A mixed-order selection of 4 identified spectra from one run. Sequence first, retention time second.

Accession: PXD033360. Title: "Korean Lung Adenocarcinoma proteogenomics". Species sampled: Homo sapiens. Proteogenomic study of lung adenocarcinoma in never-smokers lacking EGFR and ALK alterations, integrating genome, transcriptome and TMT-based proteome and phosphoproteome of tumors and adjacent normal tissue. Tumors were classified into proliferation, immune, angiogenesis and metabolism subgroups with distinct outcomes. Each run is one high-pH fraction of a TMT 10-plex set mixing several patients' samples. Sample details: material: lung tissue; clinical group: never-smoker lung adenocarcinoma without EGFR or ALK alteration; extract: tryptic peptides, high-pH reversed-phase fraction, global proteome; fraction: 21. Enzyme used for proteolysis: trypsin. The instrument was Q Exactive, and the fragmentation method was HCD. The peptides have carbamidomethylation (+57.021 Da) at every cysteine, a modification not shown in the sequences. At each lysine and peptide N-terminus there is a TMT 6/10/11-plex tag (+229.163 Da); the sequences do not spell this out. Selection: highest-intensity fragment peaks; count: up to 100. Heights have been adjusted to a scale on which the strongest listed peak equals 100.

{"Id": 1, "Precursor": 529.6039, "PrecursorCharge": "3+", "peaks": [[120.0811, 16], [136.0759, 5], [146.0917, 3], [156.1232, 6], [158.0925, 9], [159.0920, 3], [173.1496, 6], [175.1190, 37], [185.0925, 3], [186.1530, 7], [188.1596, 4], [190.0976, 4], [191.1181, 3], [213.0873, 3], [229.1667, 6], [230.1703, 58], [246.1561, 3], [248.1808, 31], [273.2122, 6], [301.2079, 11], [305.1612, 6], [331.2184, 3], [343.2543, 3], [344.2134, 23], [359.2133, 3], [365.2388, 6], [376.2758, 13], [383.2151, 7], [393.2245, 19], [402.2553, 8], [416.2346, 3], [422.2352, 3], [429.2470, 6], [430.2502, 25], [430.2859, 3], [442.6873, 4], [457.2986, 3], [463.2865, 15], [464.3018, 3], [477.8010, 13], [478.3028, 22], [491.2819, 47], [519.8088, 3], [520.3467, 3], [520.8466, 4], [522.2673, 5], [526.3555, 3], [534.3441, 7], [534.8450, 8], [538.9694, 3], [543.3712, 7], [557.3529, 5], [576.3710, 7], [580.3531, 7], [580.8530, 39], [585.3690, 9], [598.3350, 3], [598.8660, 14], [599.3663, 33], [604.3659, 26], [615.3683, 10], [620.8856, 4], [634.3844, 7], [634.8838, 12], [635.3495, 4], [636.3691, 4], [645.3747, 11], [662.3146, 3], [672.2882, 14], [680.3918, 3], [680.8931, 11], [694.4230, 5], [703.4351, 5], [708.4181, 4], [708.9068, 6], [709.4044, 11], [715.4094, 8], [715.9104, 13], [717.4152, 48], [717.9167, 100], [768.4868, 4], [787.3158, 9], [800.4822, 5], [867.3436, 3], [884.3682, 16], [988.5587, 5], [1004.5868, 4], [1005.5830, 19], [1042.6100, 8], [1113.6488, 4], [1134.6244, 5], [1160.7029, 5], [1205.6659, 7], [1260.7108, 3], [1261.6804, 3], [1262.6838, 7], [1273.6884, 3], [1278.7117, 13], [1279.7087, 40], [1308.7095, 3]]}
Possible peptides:
- NFLVPDCEHAR - 99%
Peaks accounted for: 120.0811 is immonium F | 158.0925 is y1-NH3 | 175.1190 is y1 | 230.1703 is cleaved tag | 246.1561 is y2 | 344.2134 is b1 | 383.2151 is y3 | 442.6873 is y7^2+ | 463.2865 is a2 | 491.2819 is b2 | 576.3710 is a3 | 604.3659 is b3 | 672.2882 is y5 | 703.4351 is b4 | 787.3158 is y6 | 800.4822 is b5 | 867.3436 is y7-NH3 | 884.3682 is y7
Recorded at 118.0 min

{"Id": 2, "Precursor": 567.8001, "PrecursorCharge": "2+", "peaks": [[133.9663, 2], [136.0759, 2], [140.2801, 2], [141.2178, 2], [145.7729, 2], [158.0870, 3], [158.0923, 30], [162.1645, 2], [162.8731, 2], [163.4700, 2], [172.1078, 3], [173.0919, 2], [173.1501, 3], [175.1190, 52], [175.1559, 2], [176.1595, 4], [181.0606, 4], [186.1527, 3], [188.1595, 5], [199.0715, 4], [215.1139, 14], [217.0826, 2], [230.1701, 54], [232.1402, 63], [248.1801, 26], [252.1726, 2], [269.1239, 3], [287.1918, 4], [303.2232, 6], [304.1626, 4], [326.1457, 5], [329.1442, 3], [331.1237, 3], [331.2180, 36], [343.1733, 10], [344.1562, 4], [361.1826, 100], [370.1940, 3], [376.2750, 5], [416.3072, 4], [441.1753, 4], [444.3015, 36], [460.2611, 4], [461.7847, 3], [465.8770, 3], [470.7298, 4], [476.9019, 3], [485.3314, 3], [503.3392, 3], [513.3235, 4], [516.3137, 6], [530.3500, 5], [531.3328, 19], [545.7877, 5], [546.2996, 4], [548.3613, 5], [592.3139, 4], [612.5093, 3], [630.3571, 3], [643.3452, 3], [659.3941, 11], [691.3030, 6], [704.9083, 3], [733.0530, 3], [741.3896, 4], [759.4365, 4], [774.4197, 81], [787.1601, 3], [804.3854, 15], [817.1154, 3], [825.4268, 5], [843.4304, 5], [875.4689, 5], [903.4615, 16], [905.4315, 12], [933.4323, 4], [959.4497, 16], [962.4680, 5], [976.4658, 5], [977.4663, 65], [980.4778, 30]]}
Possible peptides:
- TLSQDEGR - 99%
Peaks accounted for: 158.0923 is y1-NH3 | 175.1190 is y1 | 215.1139 is y2-NH3 | 230.1701 is cleaved tag | 232.1402 is y2 | 303.2232 is a1 | 331.1237 is int SQD | 331.2180 is b1 | 343.1733 is y3-H2O | 344.1562 is y3-NH3 | 361.1826 is y3 | 416.3072 is a2 | 444.3015 is b2 | 503.3392 is a3 | 513.3235 is b3-H2O | 531.3328 is b3 | 659.3941 is b4 | 691.3030 is y6 | 774.4197 is b5 | 804.3854 is y7 | 875.4689 is a6 | 903.4615 is b6
Recorded at 81.5 min

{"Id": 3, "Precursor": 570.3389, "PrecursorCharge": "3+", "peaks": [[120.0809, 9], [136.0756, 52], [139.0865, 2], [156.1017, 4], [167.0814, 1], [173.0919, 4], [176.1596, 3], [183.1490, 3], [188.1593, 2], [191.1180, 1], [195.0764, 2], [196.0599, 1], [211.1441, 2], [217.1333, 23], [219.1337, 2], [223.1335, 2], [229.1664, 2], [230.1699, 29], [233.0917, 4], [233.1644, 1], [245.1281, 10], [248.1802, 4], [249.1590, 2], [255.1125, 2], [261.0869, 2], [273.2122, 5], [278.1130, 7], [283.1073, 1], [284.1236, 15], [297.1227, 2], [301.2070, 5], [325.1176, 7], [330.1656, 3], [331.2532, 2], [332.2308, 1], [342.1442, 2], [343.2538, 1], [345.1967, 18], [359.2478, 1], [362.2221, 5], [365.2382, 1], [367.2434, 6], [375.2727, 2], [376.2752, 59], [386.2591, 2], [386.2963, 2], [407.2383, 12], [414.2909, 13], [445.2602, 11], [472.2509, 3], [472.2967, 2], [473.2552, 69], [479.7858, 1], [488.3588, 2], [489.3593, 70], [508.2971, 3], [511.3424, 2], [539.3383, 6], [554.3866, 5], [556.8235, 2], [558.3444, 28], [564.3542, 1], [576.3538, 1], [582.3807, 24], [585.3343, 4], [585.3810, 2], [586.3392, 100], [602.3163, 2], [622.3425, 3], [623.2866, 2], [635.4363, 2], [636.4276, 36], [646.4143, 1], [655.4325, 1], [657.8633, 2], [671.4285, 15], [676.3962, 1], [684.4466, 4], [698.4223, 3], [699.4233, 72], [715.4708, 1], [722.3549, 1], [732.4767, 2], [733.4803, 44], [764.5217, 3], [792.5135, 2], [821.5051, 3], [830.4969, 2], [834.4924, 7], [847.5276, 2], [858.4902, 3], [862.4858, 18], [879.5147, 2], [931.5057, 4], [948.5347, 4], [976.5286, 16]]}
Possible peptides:
- DQLLYNPFLK - 99%
Peaks accounted for: 120.0809 is immonium F | 136.0756 is immonium Y | 217.1333 is int PF-CO | 230.1699 is cleaved tag | 245.1281 is int PF | 278.1130 is int YN | 345.1967 is b1 | 359.2478 is y1-NH3 | 367.2434 is y4^2+ | 376.2752 is y1 | 445.2602 is a2 | 473.2552 is b2 | 489.3593 is y2 | 558.3444 is a3 | 586.3392 is b3 | 636.4276 is y3 | 671.4285 is a4 | 699.4233 is b4 | 715.4708 is y4-H2O | 733.4803 is y4 | 830.4969 is y5-NH3 | 834.4924 is a5 | 847.5276 is y5 | 862.4858 is b5 | 948.5347 is a6 | 976.5286 is b6
Recorded at 169.7 min

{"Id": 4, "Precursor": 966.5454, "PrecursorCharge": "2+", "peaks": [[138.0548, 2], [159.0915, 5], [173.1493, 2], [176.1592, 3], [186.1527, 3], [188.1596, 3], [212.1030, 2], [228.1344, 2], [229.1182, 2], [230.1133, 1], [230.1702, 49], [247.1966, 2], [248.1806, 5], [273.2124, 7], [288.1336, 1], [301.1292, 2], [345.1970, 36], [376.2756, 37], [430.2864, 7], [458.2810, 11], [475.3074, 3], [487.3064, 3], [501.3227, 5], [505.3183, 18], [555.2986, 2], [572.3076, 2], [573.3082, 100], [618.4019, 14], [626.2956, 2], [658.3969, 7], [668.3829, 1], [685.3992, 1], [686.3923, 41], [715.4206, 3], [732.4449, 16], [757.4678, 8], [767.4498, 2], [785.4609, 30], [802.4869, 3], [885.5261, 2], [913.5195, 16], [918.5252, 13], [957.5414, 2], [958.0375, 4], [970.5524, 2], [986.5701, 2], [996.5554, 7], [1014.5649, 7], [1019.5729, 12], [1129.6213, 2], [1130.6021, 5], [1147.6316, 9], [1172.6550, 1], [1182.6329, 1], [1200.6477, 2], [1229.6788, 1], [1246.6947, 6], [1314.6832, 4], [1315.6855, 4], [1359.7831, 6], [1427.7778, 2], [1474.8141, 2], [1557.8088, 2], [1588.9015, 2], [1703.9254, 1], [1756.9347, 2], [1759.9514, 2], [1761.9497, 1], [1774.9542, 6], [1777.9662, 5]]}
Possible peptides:
- DLDLVQTWNLEK - 99%
Peaks accounted for: 159.0915 is immonium W | 212.1030 is int QT-H2O | 228.1344 is int VQ | 229.1182 is int LD | 230.1133 is int QT | 230.1702 is cleaved tag | 288.1336 is int TW | 301.1292 is int WN | 345.1970 is b1 | 376.2756 is y1 | 430.2864 is a2 | 458.2810 is b2 | 487.3064 is y2-H2O | 505.3183 is y2 | 555.2986 is b3-H2O | 573.3082 is b3 | 618.4019 is y3 | 658.3969 is a4 | 668.3829 is b4-H2O | 686.3923 is b4 | 715.4206 is y4-NH3 | 732.4449 is y4 | 757.4678 is a5 | 767.4498 is b5-H2O | 785.4609 is b5 | 885.5261 is a6 | 913.5195 is b6 | 918.5252 is y5 | 957.5414 is p-H2O^2+ | 958.0375 is p-NH3^2+ | 986.5701 is a7 | 996.5554 is b7-H2O | 1014.5649 is b7 | 1019.5729 is y6 | 1129.6213 is y7-H2O | 1130.6021 is y7-NH3 | 1147.6316 is y7 | 1172.6550 is a8 | 1182.6329 is b8-H2O | 1200.6477 is b8 | 1229.6788 is y8-NH3 | 1246.6947 is y8 | 1314.6832 is b9 | 1315.6855 is b9 M+1 | 1359.7831 is y9 | 1427.7778 is b10 | 1474.8141 is y10
Recorded at 168.5 min